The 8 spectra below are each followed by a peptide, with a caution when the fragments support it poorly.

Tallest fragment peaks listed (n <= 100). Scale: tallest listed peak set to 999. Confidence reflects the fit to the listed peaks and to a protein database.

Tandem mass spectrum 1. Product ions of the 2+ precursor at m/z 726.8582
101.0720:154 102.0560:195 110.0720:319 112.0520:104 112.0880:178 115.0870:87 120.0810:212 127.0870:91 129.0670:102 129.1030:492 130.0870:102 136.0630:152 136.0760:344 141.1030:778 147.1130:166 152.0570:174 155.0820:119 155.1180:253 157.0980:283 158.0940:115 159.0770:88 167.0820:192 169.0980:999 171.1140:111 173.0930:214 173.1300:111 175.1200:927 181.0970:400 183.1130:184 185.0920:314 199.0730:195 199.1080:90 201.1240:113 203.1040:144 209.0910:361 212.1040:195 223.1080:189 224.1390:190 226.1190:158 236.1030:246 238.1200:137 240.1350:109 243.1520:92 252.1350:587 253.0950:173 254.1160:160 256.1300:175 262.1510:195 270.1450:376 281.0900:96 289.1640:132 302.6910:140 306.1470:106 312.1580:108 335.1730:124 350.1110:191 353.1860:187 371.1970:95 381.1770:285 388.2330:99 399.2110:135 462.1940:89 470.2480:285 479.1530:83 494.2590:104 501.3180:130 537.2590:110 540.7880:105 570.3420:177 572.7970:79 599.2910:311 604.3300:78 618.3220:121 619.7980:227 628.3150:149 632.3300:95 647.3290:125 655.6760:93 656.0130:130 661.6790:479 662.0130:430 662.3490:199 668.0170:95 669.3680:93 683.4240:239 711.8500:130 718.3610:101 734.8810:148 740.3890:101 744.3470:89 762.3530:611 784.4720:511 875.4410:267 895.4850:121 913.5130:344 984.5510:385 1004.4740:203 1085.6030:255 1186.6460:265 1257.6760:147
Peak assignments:
175.12  y1 +R
289.16  y2 +N
388.23  y3 +V
501.32  y4 +L
169.10  b2 +PA
270.15  b3 +T
371.20  b4 +T
158.09  y1-NH3
570.34  y5-H3PO4
683.42  y6-H3PO4
784.47  y7-H3PO4
913.51  y8-H3PO4
984.55  y9-H3PO4
1085.60  y10-H3PO4
1186.65  y11-H3PO4
252.14  b3-H2O
353.19  b4-H2O
141.10  a2
102.06  E immonium
112.09  R-NH3 immonium
Match: PATTAETLS[Phospho]LVNR (0.98)
Mods: phosphorylation on S9 | Order not shown by the fragments: P1-A2, A5-S9

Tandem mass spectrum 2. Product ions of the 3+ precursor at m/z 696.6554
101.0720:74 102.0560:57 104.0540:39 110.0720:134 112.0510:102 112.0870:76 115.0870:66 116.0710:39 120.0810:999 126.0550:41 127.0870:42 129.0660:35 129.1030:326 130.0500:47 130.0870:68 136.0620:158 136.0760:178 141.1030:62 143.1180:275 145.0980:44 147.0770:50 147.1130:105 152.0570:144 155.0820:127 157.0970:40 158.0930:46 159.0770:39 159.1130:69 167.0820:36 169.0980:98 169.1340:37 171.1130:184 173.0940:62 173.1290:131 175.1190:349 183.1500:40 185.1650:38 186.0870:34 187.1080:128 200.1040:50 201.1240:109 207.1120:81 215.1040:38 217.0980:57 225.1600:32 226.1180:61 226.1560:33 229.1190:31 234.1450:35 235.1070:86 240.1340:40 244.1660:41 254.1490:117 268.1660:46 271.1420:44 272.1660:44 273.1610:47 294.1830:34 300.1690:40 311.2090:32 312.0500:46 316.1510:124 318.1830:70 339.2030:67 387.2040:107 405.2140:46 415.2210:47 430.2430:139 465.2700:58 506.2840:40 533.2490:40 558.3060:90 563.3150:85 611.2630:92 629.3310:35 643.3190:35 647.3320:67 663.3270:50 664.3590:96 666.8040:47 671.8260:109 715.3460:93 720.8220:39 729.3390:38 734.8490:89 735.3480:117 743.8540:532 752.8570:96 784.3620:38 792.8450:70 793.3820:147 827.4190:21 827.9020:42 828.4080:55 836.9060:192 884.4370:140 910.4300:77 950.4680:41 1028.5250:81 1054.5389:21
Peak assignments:
175.12  y1 +R
430.24  y4 +PAS
558.31  y5 +Q
533.25  y9^2
720.82  y14^2
792.85  y16^2 +GS
171.11  b2 +GL
318.18  b3 +F
405.21  b4 +S
158.09  y1-NH3
207.11  y4-NH3^2
271.14  y5-NH3^2
1054.54  y10-H3PO4
611.26  y11-H2O^2
643.32  y13-H3PO4^2
671.83  y14-H3PO4^2
715.35  y15-H3PO4^2
743.85  y16-H3PO4^2
793.38  y17-H3PO4^2
836.91  y18-H3PO4^2
910.43  y19-H3PO4^2
300.17  b3-H2O
387.20  b4-H2O
143.12  a2
129.10  internal-VG-CO
141.10  internal-PA-CO
157.10  internal-VG
159.08  internal-AS
159.11  internal-SV-CO
169.10  internal-PA
187.11  internal-SV
217.10  internal-FS-H2O
226.12  internal-QP
235.11  internal-FS
101.07  Q immonium
112.09  R-NH3 immonium
120.08  F immonium
Match: GLFSVGSGGSSSPS[Phospho]RSQPASR (0.40) or GLFSVGSGGSSSPSRS[Phospho]QPASR (0.35) or GLFSVGSGGSSS[Phospho]PSRSQPASR (0.15)
The fragments leave the site open.

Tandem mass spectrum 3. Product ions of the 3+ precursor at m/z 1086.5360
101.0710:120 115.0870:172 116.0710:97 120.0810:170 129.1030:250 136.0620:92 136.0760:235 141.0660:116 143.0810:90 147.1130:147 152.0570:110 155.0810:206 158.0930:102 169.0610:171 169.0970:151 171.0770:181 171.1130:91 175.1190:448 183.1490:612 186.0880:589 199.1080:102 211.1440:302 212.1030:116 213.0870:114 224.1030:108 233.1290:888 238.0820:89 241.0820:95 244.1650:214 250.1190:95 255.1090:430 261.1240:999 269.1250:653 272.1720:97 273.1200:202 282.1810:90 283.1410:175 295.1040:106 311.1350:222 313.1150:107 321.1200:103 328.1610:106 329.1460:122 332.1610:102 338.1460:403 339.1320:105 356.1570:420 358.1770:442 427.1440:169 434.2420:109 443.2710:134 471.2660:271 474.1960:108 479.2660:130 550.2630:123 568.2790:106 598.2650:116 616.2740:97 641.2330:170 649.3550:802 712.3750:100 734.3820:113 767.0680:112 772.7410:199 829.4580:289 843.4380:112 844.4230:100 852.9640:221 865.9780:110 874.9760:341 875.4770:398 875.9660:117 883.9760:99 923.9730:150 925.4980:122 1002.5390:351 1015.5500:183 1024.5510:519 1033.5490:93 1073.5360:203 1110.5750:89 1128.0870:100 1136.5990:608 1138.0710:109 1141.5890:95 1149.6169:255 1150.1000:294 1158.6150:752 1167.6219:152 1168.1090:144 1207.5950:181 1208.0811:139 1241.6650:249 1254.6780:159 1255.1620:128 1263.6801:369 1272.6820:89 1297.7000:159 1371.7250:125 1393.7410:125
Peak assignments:
175.12  y1 +R
434.24  y4 +TSA
829.46  y8
1297.70  y12
649.36  y12^2
923.97  y17^2
1073.54  y20^2 +PTT
1207.60  y23^2 +PGN
186.09  b2 +AN
273.12  b3 +S
844.42  b8
734.38  y14-H3PO4^2
874.98  y17-H3PO4^2
925.50  y18-H3PO4^2
1024.55  y20-H3PO4^2
1158.62  y23-H3PO4^2
1263.68  y25-H3PO4^2
1393.74  y27-H3PO4^2
169.06  b2-NH3
255.11  b3-H2O
356.16  b4-H2O
616.27  b6-H2O
158.09  a2
269.13  internal-PGN
282.18  internal-PLA
358.18  internal-PYP
479.27  internal-PLPGN
568.28  internal-PGNPTT
136.08  Y immonium
875.48  y17-H3PO4^2 M+1
Match: ANSTPYPLPGNPTTPLATS[Phospho]PNTRPLANTSAR (0.80) or ANSTPYPLPGNPTTPLAT[Phospho]SPNTRPLANTSAR (0.10)
The fragments leave the site open.

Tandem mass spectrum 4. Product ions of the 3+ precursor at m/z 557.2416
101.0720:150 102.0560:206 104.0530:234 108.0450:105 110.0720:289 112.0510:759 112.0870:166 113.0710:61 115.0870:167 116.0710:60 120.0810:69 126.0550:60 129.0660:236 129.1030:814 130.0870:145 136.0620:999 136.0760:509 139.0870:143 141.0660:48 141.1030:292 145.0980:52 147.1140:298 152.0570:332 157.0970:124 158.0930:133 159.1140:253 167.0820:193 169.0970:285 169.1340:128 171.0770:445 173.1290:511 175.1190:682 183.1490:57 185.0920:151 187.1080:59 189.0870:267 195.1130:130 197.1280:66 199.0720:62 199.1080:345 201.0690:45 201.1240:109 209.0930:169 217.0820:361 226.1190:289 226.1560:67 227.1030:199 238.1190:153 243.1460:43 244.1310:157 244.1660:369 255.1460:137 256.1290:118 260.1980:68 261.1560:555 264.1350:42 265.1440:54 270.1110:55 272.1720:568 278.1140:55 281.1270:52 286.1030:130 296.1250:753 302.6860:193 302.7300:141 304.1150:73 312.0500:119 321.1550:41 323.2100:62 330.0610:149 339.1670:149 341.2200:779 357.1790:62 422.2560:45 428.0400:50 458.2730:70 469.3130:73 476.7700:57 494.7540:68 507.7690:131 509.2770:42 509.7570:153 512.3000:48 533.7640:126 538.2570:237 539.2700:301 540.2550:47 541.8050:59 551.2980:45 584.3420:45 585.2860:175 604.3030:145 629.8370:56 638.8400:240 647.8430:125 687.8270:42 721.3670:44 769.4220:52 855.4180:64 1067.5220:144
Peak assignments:
147.11  y1 +K
244.17  y2 +P
341.22  y3 +P
469.31  y4 +K
584.34  y5 +D
769.42  y7 +NA
217.08  b2 +TD
304.12  b3 +S
129.10  y1-H2O
130.09  y1-NH3
226.16  y2-H2O
323.21  y3-H2O
585.29  y11-H3PO4^2
199.07  b2-H2O
286.10  b3-H2O
189.09  a2
102.06  E immonium
104.05  M immonium
Match: TDSVMS[Phospho]AENADKPPK (0.99)
Mods: phosphorylation on S6 | Order not shown by the fragments: T1-D2, V4-E8, N9-A10

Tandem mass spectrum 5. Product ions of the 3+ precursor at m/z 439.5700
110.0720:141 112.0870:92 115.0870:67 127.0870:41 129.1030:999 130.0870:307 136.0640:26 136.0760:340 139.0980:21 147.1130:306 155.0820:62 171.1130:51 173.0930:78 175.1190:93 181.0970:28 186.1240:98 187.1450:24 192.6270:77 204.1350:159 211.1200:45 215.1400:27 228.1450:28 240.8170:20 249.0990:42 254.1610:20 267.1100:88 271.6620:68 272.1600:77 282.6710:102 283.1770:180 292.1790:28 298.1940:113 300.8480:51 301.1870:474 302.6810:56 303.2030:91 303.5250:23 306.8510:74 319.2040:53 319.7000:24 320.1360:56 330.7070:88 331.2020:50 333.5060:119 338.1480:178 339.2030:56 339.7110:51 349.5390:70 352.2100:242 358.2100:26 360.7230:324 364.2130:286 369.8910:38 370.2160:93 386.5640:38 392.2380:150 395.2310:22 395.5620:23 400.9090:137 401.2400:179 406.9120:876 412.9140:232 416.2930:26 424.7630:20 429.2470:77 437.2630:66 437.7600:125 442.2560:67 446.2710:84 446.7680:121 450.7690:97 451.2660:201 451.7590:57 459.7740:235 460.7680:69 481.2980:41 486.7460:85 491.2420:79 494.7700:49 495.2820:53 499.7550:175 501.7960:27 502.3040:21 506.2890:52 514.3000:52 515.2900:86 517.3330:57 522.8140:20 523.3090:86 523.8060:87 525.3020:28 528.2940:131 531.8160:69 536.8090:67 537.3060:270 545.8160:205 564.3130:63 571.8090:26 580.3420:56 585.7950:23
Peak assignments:
147.11  y1 +K
204.14  y2 +G
301.19  y3 +P
228.15  b2 +RA
192.63  b3^2 +R
481.30  b4 +P
319.20  b5^2 +R
585.80  b10^2
129.10  y1-H2O
130.09  y1-NH3
186.12  y2-H2O
283.18  y3-H2O
531.82  y10-H3PO4^2
211.12  b2-NH3
360.72  b6-H3PO4^2
459.77  b8-H3PO4^2
499.76  b8-H2O^2
536.81  b10-H3PO4^2
406.91  parent-H3PO4^3
112.09  R-NH3 immonium
Match: RARPRT[Phospho]PTPGK (0.50) or RARPRTPT[Phospho]PGK (0.45)
The fragments leave the site open.

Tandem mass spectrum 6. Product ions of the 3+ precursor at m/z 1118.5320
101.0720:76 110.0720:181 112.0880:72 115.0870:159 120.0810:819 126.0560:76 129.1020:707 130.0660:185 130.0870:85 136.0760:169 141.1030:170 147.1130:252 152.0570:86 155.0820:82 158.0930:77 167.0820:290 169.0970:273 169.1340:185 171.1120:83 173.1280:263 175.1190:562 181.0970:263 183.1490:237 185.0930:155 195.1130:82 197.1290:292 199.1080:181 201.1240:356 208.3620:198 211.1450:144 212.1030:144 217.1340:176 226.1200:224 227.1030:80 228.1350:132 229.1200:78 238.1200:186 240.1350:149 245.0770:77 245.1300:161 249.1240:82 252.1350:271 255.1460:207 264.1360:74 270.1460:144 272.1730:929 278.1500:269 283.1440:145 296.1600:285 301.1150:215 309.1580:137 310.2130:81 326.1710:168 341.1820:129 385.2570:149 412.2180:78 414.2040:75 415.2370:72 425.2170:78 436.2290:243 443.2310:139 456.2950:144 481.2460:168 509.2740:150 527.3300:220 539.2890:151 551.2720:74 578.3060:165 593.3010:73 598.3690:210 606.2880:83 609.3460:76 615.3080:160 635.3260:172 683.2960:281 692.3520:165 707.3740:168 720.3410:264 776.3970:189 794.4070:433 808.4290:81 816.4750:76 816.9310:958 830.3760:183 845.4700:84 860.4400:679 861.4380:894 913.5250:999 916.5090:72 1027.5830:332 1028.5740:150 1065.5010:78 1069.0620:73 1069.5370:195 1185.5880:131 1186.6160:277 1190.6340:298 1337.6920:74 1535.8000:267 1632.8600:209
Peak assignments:
175.12  y1 +R
272.17  y2 +P
385.26  y3 +I
456.30  y4 +A
527.33  y5 +A
598.37  y6 +A
816.48  y8 +FA
913.53  y9 +P
1027.58  y10 +N
1190.63  y11 +Y
1337.69  y12 +F
1535.80  y14 +PT
1632.86  y15 +P
816.93  y15^2
201.12  b2 +SI
158.09  y1-NH3
255.15  y2-NH3
808.43  y15-NH3^2
412.22  b5-H2O
509.27  b6-H2O
707.37  b8-H2O
794.41  b9-H3PO4
173.13  a2
252.14  internal-PGP
278.15  internal-PPT-H2O
296.16  internal-PPT
443.23  internal-FPPT
720.34  internal-PPTFYN
101.07  Q immonium
112.09  R-NH3 immonium
120.08  F immonium
136.08  Y immonium
Match: SIAASPPTS[Phospho]PGPTQSDFPPTFYNPFAAAAIPR (0.40) or SIAAS[Phospho]PPTSPGPTQSDFPPTFYNPFAAAAIPR (0.20) or SIAASPPTSPGPTQS[Phospho]DFPPTFYNPFAAAAIPR (0.10) or SIAASPPT[Phospho]SPGPTQSDFPPTFYNPFAAAAIPR (0.10)
The fragments leave the site open.

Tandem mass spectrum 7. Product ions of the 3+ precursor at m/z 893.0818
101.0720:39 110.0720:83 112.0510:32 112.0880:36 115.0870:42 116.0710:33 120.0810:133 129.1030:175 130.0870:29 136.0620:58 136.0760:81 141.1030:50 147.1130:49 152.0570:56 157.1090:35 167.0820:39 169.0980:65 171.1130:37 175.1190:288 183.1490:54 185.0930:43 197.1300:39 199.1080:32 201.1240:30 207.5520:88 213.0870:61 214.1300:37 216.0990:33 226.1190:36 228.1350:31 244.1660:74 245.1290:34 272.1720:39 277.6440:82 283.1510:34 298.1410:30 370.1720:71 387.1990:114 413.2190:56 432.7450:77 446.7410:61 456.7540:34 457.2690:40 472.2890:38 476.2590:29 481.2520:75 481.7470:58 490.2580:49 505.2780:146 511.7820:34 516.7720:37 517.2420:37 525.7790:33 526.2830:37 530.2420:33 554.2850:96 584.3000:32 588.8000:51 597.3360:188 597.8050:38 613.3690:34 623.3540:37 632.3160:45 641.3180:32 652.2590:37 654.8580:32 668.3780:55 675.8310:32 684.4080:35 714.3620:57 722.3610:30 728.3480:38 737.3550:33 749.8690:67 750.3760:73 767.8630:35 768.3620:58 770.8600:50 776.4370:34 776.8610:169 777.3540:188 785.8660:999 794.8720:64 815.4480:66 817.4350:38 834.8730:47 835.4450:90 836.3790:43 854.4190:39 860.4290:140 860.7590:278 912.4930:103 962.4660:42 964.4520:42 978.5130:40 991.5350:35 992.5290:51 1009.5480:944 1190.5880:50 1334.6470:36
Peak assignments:
175.12  y1 +R
387.20  y3 +PD
597.34  y5 +PI
668.38  y6 +A
815.45  y7 +F
912.49  y8 +P
456.75  y8^2
1009.55  y9 +P
505.28  y9^2
214.13  b2 +RG
652.26  b5 +S[Phospho]RD
157.11  y1-H2O
370.17  y3-NH3
991.54  y9-H2O
992.53  y9-NH3
283.15  b3-H3PO4
554.29  b5-H3PO4
277.64  b5-H3PO4^2
446.74  b9-H3PO4^2
490.26  b10-H3PO4^2
530.24  b10-H2O^2
525.78  b11-H3PO4^2
597.81  b13-H3PO4^2
641.32  b14-H3PO4^2
728.35  b16-H3PO4^2
785.87  b17-H3PO4^2
860.43  parent-H3PO4^3
141.10  internal-AP-CO
169.10  internal-AP
185.09  internal-DP-CO
201.12  internal-LS
213.09  internal-DP
216.10  internal-SAG
226.12  internal-AGP
245.13  internal-PF
413.22  internal-PPFA
623.35  internal-PPFAPI
112.09  R-NH3 immonium
120.08  F immonium
526.28  b11-H3PO4^2 M+1
860.76  parent-H3PO4^3 M+1
Match: RGS[Phospho]RDAGPLSAGSSSSDPPFAPIPDR (0.95)
Mods: phosphorylation on S3 | Order not shown by the fragments: R1-G2, S3-D5, A6-D17, P22-I23, P24-D25

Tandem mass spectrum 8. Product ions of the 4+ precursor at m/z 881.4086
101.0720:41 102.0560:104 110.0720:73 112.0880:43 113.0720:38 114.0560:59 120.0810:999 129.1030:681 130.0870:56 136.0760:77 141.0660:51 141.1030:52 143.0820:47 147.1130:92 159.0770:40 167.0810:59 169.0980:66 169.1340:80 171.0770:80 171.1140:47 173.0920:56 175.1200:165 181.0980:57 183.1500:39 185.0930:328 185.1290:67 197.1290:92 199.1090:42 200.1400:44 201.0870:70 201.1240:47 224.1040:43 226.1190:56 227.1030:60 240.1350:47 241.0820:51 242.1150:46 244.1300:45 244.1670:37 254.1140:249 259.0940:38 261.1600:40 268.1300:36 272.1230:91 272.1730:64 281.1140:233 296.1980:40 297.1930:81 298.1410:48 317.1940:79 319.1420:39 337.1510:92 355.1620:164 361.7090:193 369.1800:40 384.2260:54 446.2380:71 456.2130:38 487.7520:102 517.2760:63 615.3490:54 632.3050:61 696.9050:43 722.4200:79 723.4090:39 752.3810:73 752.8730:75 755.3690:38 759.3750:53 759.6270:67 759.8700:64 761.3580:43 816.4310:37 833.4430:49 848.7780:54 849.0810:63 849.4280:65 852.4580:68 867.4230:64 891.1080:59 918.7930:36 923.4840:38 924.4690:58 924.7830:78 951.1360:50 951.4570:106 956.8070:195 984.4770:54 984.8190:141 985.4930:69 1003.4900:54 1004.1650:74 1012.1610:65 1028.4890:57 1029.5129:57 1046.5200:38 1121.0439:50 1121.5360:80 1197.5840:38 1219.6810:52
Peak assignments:
175.12  y1 +R
272.17  y2 +P
722.42  y5 +FRF
361.71  y5^2
487.75  y7^2 +HD
752.38  y12^2
1121.04  y18^2
924.47  y23^3
956.81  y24^3 +P
114.06  b1 +[Acetyl]-A
185.09  b2 +A
272.12  b3 +S
167.08  b2-H2O
254.11  b3-H2O
355.16  b4-H2O
456.21  b5-H2O
755.37  b8-H3PO4
1028.49  b11-H3PO4
244.13  a3
102.06  E immonium
110.07  H immonium
112.09  R-NH3 immonium
120.08  F immonium
1121.54  y18^2 M+1
Match: [Acetyl]-AASTTT[Phospho]PTATTRPFFTMNPTTTEHDFRFPR (0.40) or [Acetyl]-AAS[Phospho]TTTPTATTRPFFTMNPTTTEHDFRFPR (0.15) or [Acetyl]-AAST[Phospho]TTPTATTRPFFTMNPTTTEHDFRFPR (0.10) or [Acetyl]-AASTTTPT[Phospho]ATTRPFFTMNPTTTEHDFRFPR (0.10)
The fragments leave the site open.

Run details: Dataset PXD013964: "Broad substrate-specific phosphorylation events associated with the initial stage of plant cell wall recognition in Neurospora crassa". Sample species: Neurospora crassa. Cleaved with trypsin. The data come from Q Exactive.